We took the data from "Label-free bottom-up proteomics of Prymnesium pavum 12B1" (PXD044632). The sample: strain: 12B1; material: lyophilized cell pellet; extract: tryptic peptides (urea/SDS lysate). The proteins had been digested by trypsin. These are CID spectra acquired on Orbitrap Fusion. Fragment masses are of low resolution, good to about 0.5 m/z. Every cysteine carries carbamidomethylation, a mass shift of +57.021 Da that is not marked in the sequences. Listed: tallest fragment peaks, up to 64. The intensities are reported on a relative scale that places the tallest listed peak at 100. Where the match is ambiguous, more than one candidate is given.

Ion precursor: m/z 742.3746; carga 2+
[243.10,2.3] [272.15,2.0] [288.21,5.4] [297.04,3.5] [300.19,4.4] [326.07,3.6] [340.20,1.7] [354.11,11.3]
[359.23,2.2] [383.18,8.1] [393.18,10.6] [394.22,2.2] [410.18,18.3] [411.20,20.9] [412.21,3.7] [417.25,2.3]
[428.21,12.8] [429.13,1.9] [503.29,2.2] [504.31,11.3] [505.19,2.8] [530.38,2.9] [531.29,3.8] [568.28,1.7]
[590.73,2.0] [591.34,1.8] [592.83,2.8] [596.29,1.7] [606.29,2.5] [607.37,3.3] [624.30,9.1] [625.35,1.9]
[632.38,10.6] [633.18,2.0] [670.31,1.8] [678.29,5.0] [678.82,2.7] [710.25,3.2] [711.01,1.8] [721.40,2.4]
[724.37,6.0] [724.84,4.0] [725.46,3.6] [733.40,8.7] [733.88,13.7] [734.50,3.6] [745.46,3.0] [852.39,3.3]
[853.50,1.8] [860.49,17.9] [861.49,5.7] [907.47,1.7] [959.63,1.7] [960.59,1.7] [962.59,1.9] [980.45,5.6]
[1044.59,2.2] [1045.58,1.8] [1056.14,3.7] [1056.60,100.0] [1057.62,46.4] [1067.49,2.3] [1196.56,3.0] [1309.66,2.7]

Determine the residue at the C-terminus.
Arginine, written R.

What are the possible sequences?
1) GAGGGQPVDLQSELR: very strong, 99%

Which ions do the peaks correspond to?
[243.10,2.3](b(4)) [272.15,2.0](?) [288.21,5.4](y(2)) [297.04,3.5](?) [300.19,4.4](b(5)) [326.07,3.6](?) [340.20,1.7](?) [354.11,11.3](?)
[359.23,2.2](?) [383.18,8.1](?) [393.18,10.6](?) [394.22,2.2](?) [410.18,18.3](b(6)-H2O) [411.20,20.9](b(6)-NH3) [412.21,3.7](b(6)-NH3 isotope) [417.25,2.3](y(3))
[428.21,12.8](b(6)) [429.13,1.9](b(6) isotope) [503.29,2.2](?) [504.31,11.3](y(4)) [505.19,2.8](y(4) isotope) [530.38,2.9](?) [531.29,3.8](?) [568.28,1.7](?)
[590.73,2.0](?) [591.34,1.8](?) [592.83,2.8](y(10)^2+) [596.29,1.7](?) [606.29,2.5](b(8)-H2O) [607.37,3.3](b(8)-NH3) [624.30,9.1](b(8)) [625.35,1.9](b(8) isotope)
[632.38,10.6](y(5)) [633.18,2.0](y(5) isotope) [670.31,1.8](?) [678.29,5.0](y(13)^2+) [678.82,2.7](?) [710.25,3.2](?) [711.01,1.8](?) [721.40,2.4](b(9)-H2O)
[724.37,6.0](?) [724.84,4.0](?) [725.46,3.6](?) [733.40,8.7](prec-H2O^2+) [733.88,13.7](?) [734.50,3.6](?) [745.46,3.0](y(6)) [852.39,3.3](b(10))
[853.50,1.8](b(10) isotope) [860.49,17.9](y(7)) [861.49,5.7](y(7) isotope) [907.47,1.7](?) [959.63,1.7](?) [960.59,1.7](?) [962.59,1.9](?) [980.45,5.6](b(11))
[1044.59,2.2](?) [1045.58,1.8](?) [1056.14,3.7](?) [1056.60,100.0](y(9)) [1057.62,46.4](y(9) isotope) [1067.49,2.3](b(12)) [1196.56,3.0](b(13)) [1309.66,2.7](b(14))

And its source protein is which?
Ras-GAP domain-containing protein (AB1Y20_012070, A0AB34IN32), residues 1441 to 1455.

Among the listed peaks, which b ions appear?
b4, b5, b6, b8, b10, b11, b12, b13 and b14.

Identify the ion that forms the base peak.
The signal at m/z 1056.60 is annotated y(9): the last 9 residues (PVDLQSELR), charge 1+.